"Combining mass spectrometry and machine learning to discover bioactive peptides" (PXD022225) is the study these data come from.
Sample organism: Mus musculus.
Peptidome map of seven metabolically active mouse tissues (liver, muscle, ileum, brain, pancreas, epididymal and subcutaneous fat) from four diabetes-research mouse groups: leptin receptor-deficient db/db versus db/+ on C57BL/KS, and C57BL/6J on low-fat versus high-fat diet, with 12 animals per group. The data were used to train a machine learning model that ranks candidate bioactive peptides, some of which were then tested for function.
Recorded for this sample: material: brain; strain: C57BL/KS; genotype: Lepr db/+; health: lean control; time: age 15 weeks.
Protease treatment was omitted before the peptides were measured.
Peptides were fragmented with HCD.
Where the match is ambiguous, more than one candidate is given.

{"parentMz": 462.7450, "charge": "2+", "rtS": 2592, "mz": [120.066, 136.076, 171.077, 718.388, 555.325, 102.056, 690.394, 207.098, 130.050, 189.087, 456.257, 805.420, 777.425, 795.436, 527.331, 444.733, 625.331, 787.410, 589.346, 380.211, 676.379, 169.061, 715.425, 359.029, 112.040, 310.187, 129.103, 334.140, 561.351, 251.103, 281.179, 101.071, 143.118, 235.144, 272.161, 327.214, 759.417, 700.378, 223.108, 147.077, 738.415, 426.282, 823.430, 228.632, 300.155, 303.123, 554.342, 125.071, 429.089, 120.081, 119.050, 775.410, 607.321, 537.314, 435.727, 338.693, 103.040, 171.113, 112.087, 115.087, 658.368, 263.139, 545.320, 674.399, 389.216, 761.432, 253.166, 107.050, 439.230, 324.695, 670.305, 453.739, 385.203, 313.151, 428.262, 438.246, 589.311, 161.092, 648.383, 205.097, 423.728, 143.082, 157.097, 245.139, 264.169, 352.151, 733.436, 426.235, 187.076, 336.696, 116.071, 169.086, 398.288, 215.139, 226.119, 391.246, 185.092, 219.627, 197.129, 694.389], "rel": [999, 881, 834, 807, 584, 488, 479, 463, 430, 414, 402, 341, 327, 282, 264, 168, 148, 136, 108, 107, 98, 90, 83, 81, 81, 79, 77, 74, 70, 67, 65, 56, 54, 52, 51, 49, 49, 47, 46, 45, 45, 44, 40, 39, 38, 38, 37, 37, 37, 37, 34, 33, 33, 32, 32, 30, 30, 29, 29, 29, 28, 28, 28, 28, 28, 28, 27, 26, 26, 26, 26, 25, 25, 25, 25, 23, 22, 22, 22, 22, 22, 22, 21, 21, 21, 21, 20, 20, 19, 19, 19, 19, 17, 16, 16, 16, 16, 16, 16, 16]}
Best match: (+42.01)-SGLRVYST (near certain)
Modified residues: acetylation on the N-terminus; Molecular formula: C40H65N11O14; Monoisotopic mass: 923.4712 Da; Explained intensity: 73%; Source protein: SH3 domain-binding glutamic acid-rich-like protein 3 (Sh3bgrl3, Q91VW3); Position in protein: 2-9; Neutral mass: 923.475 Da; Order not fixed by the main ion series: none
Interpreted peaks: y1 at 120.066, imm Y at 136.076, b6 at 718.388, b5 at 555.325, a1 at 102.056, a6 at 690.394, y2 at 207.098, b1 at 130.050, y2-H2O at 189.087, b4 at 456.257, b7 at 805.420, y7-H2O at 777.425, y7 at 795.436, a5 at 527.331, y5 at 625.331, b7-H2O at 787.410, b2-H2O at 169.061, int. YS at 251.103, int. GL-CO at 143.118, int. VY-CO at 235.144, a3 at 272.161, int. GLR at 327.214, b6-H2O at 700.378, int. YS-CO at 223.108, y6 at 738.415, int. GLRV at 426.282, b4++ at 228.632, b3 at 300.155, y5-H2O at 607.321, b5-H2O at 537.314, int. GL at 171.113, imm R-NH3 at 112.087, int. VY at 263.139, y7-H2O++ at 389.216, b4-NH3 at 439.230, prec-H2O++ at 453.739, a4 at 428.262, b4-H2O at 438.246, y3-H2O at 352.151, b4-H2O++ at 219.627